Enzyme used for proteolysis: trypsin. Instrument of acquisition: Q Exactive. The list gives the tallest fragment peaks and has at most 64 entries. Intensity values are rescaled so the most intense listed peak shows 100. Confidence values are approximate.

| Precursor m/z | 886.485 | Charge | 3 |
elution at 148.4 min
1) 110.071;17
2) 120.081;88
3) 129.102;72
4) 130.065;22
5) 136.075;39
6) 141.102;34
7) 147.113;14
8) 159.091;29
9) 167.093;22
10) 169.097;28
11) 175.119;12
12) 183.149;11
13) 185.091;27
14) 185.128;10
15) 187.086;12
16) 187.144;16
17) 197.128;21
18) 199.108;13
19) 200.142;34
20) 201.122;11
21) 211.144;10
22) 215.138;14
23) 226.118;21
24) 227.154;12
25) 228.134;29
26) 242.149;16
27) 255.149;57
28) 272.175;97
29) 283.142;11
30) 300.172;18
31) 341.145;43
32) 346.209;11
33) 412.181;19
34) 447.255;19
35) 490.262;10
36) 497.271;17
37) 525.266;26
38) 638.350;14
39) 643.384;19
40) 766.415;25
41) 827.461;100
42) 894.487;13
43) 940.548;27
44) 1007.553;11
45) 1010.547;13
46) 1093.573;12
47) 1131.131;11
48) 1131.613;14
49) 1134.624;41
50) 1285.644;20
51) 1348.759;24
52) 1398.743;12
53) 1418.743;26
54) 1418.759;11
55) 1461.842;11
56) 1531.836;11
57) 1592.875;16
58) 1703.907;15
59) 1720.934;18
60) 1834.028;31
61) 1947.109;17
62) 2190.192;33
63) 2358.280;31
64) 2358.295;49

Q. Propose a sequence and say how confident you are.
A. WLPAGDALLQMITIH(cam)LPSPVTAQK
Assignment confidence: 90%

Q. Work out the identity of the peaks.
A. {"110.071": "imm(H)", "129.102": "y1-H2O+", "147.113": "y1+", "159.091": "imm(W)", "226.118": "int. PAG", "272.175": "a2+", "300.172": "b2+", "341.145": "int. PAGD", "346.209": "y3+", "412.181": "int. PAGDA", "447.255": "y4+", "497.271": "int. PVTAQ", "525.266": "int. PAGDAL", "643.384": "y6+", "827.461": "y8+", "940.548": "y9+", "1131.131": "y21++", "1134.624": "y10+", "1348.759": "y12+", "1461.842": "y13+", "1592.875": "y14+", "1703.907": "y15-NH3+", "1720.934": "y15+", "1834.028": "y16+", "1947.109": "y17+", "2190.192": "y20+", "2358.280": "y22+"}

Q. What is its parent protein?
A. Elongation factor 2 (EEF2, P13639), residues 343 to 366.

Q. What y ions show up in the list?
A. y1, y3, y4, y6, y8, y9, y10, y12, y13, y14, y15, y16, y17, y20, y21 and y22.

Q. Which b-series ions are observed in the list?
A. b2.